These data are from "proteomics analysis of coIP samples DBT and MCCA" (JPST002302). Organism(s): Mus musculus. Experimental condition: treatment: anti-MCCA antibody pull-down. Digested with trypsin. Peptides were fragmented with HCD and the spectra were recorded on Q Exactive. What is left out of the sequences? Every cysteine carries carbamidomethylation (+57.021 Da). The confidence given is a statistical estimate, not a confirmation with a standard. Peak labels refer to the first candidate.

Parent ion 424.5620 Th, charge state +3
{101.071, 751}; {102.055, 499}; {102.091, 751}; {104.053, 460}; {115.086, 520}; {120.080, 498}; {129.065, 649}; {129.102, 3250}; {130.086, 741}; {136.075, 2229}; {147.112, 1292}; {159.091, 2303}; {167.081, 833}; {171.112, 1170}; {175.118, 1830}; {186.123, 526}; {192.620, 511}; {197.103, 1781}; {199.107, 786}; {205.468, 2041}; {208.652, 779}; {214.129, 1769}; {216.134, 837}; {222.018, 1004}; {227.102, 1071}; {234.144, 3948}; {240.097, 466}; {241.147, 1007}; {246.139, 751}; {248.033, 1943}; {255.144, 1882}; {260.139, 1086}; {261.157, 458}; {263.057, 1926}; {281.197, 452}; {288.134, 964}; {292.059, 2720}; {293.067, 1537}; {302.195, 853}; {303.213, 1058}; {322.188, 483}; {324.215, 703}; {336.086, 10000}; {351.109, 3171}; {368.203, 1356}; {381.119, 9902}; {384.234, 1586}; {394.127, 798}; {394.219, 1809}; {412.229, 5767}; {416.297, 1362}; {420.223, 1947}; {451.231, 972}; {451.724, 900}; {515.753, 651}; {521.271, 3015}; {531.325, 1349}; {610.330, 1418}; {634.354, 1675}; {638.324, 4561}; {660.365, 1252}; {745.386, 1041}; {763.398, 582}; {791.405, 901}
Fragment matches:
- 147.112: y1
- 234.144: y2
- 420.223: y3
- 521.271: y4
- 634.354: y5
- 763.398: y6
- 214.129: b2
- 412.229: b4
- 255.144: b5^2
- 638.324: b6
- 129.102: y1-H2O
- 130.086: y1-NH3
- 216.134: y2-H2O
- 745.386: y6-H2O
- 197.103: b2-NH3
- 394.219: b4-H2O
- 246.139: b5-H2O^2
- 384.234: a4
- 610.330: a6
- 102.055: imm(E)
- 159.091: imm(W)
Peptide matches: {"GRPTPEITWSK": 0.99}
PTMs: none
Elemental formula: C57H90N16O17
Precursor error: -2.2 ppm
Matched intensity: 40%
Cleavages seen: 8 of 10
Protein: Titin (Ttn, A2ASS6)
Taxon: Mus musculus
Measured neutral mass: 1270.664 Da